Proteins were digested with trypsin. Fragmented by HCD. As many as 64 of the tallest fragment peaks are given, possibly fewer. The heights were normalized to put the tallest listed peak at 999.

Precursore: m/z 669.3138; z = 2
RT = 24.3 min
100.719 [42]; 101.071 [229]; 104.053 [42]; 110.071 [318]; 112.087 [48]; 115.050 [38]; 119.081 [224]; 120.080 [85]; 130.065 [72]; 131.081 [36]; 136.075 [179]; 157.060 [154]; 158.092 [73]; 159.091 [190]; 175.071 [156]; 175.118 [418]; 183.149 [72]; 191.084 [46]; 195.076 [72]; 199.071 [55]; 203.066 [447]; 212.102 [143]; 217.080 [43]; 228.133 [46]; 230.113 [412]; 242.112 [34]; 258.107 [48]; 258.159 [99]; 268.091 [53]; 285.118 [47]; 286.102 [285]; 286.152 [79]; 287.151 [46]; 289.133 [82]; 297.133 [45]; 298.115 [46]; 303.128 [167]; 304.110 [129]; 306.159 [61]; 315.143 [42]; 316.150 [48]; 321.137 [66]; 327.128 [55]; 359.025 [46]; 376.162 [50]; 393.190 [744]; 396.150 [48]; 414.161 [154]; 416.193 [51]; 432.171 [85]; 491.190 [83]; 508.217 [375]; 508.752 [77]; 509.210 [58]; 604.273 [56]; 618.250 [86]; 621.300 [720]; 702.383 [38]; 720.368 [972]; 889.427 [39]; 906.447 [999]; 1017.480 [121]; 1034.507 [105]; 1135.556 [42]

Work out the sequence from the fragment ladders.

From precursor m/z 669.3138 and charge 2+, the neutral mass comes to 1336.613 Da.

y series, read from the C-terminus, beginning at water plus a proton (19.018):
y1 175.118: +156.100 = R
y2 306.159: +131.041 = M
y3 393.190: +87.031 = S
y4 508.217: +115.027 = D
y5 621.300: +113.083 = L/I
y6 720.368: +99.068 = V
y7 906.447: +186.079 = W
y8 1034.507: +128.060 = Q
y9 1135.556: +101.049 = T
How far from the last y ion to MH+? 202.06 = a gap that may be A + M, or C + V, or D + S (this step gives no order)

b ions in order from the N-terminus, measured from a proton (1.007):
b2 203.066: +202.059 = a gap that may be A + M, or C + V, or D + S (this step gives no order)
b3 304.110: +101.044 = T
b4 432.171: +128.061 = Q
b5 618.250: +186.079 = W

These singly charged ions give only part of the sequence: (202.059 Da)TQWVLDSMR. L = Leu or Ile.

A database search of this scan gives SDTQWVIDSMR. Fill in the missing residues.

202.059 = SD (calculated 202.059)
The peptide's calculated mass is 1336.608 Da.

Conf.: near certain
Annotation: y7 at 906.45; y6 at 720.37; y3 at 393.19; y5 at 621.30; b2 at 203.07; y1 at 175.12; int(TQ) at 230.11; y4 at 508.22; b3-18 at 286.10; imm. Q at 101.07; imm. W at 159.09; a2 at 175.07; b4-18 at 414.16; int(TQ-18) at 212.10; b3 at 304.11; y8-17 at 1017.48; y8 at 1034.51; int(WV-28) at 258.16; b5 at 618.25; b4 at 432.17; y4-17 at 491.19; y2-17 at 289.13; int(WV) at 286.15; y8-18^2+ at 508.75; y1-17 at 158.09; y2 at 306.16; y5-17 at 604.27; int(DT-18) at 199.07; int(TQW) at 416.19; y3-17 at 376.16; int(IDS) at 316.15; imm. R-17 at 112.09; int(QW-28) at 287.15; int(DT) at 217.08; imm. M at 104.05; y9 at 1135.56; int(QW) at 315.14; y7-17 at 889.43